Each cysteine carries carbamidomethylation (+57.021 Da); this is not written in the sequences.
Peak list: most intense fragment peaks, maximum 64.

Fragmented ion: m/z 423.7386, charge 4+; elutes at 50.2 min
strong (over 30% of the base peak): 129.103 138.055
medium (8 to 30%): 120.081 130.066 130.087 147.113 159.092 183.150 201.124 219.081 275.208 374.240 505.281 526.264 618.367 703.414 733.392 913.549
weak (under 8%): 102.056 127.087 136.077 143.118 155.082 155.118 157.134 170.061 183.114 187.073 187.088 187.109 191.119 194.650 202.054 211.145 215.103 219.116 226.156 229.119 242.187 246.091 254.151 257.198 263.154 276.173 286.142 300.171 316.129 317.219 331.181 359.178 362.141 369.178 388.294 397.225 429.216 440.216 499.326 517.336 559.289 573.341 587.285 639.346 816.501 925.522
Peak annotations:
y1: 147.113
y2: 275.208
y3: 388.294
y3++: 194.650
y4: 517.336
y5: 703.414
y6: 816.501
y7: 913.549
b2: 219.081
y1-H2O: 129.103
y1-NH3: 130.087
y2-H2O: 257.198
y4-H2O: 499.326
b2-CH4SO: 155.082
b3-CH4SO: 254.151
b4-CH4SO: 369.178
b5-CH4SO: 440.216
b9-CH4SO: 925.522
internal VDA: 286.142
internal M(+15.99)VD: 362.141
internal PIW: 397.225
internal IWE: 429.216
internal PIWE: 526.264
immonium E: 102.056
immonium F: 120.081
immonium W: 159.092
Top hit: AM(+15.99)VDAFKPIWELKK - 99%
Modified residues: oxidation on M2
Chemical formula: C80H126N18O20S
Backbone bonds with an ion: 8 of 13
Protein match: Glutamate dehydrogenase (gluD, A0A0B7GUB4)
Observed mass: 1690.925 Da
Looks chimeric with: LDIMGGLK (2+), giving b2 229.119, y3 317.219, y4 374.240, y5 505.281, b6 587.285, y6 618.367, y7 733.392

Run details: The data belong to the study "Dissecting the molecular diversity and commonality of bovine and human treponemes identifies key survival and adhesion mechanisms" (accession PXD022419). Recorded for this sample: material: cell pellet. Digestion enzyme: trypsin. The instrument in this experiment was Q Exactive.